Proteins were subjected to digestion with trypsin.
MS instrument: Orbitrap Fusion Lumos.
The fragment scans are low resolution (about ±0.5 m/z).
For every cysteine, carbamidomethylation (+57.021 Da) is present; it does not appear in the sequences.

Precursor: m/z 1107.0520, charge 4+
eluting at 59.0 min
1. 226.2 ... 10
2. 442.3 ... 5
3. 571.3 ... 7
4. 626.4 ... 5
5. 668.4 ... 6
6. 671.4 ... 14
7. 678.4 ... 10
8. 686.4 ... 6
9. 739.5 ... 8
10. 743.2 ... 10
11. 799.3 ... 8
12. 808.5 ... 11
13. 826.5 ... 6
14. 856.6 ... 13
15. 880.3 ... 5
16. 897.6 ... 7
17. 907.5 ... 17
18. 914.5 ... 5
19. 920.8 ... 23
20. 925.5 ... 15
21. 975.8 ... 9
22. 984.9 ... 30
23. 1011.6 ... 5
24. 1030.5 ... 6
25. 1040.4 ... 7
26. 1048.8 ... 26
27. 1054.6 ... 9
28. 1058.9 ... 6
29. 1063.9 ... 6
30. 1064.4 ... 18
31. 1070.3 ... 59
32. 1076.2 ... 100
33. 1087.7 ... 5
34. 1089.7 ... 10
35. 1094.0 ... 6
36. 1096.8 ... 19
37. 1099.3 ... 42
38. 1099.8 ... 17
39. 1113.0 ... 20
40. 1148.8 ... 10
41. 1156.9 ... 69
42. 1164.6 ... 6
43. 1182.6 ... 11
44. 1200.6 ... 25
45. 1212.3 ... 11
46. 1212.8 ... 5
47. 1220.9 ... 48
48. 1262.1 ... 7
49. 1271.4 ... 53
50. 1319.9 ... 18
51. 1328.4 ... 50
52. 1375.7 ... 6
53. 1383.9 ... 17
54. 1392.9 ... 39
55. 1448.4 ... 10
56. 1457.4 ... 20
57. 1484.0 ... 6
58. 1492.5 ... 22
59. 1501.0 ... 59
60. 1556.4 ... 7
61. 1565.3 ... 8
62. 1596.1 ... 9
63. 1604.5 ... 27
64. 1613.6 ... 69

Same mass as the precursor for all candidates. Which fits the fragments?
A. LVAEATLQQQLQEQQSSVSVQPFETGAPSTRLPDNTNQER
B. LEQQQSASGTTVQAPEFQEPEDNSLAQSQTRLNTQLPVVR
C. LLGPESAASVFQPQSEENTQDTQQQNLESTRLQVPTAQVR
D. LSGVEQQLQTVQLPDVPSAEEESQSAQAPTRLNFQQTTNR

LLGPESAASVFQPQSEENTQDTQQQNLESTRLQVPTAQVR, listed as C.

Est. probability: 99%
Identified fragments:
y28^3 1076.2
y28^2 1613.6
y20^2 1156.9
y26^2 1501.0
y22^2 1271.4
y23^2 1328.4
y21^2 1220.9
y19^2 1099.3
y24^2 1392.9
y17^2 984.9
y28-H2O^2 1604.5
y18^2 or b20-H2O^2 1048.8
b12 1200.6
y16^2 920.8
y25^2 1457.4
b10-H2O 907.5
y24-H2O^2 1383.9
b10 925.5
y6 671.4
y15^2 856.6
b12-H2O 1182.6
y25-H2O^2 1448.4
y12^2 678.4
y13^2 743.2
b11-H2O 1054.6
y14^2 799.3
b8 739.5
a10 897.6
y22-H2O^2 1262.1
b9 826.5
b7 668.4
y9 1011.6